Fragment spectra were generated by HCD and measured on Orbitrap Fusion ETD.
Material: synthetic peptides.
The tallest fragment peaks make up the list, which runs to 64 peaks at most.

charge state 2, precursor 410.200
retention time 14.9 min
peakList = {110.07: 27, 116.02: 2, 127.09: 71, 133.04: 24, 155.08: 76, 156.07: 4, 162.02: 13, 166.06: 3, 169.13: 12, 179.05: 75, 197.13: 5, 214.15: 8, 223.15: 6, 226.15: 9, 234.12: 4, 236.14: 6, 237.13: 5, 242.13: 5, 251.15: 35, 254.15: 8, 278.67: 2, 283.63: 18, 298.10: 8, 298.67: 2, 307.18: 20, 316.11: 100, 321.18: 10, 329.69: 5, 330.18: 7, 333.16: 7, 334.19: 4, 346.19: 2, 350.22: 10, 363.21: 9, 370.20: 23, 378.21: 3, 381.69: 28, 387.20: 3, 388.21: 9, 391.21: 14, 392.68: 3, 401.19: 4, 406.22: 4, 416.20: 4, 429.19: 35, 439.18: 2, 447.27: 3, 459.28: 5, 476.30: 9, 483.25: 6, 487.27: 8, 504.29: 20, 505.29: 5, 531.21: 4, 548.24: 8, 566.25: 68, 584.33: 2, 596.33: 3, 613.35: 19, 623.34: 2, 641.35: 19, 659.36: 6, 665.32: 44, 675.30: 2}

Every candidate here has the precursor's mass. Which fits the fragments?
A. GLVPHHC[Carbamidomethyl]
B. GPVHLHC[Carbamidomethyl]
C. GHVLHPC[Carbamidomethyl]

B. Compare the matched b and y ions: 6 for A, 14 for B and 4 for C.

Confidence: high, 99%
Identified fragments: y1 179.05, y2 316.11, y3 429.19, y4 566.25, y4++ 283.63, y5 665.32, y5++ 333.16, y6++ 381.69, b2 155.08, b3 254.15, b4 391.21, b5 504.29, b6 641.35, b6++ 321.18, y2-H2O 298.10, y4-H2O 548.24, b3-H2O 236.14, b6-H2O 623.34, a2 127.09, a3 226.15, a4 363.21, a5 476.30, a6 613.35, p-H2O++ 401.19, internal PV-CO 169.13, internal PV 197.13, internal HL-CO 223.15, internal VH 237.13, internal HL 251.15, internal PVH 334.19, internal VHL 350.22, internal HLH 388.21, internal PVHL 447.27, internal VHLH 487.27, internal PVHLH 584.33, immonium H 110.07, immonium C(cam) 133.04, b5 iso1 505.29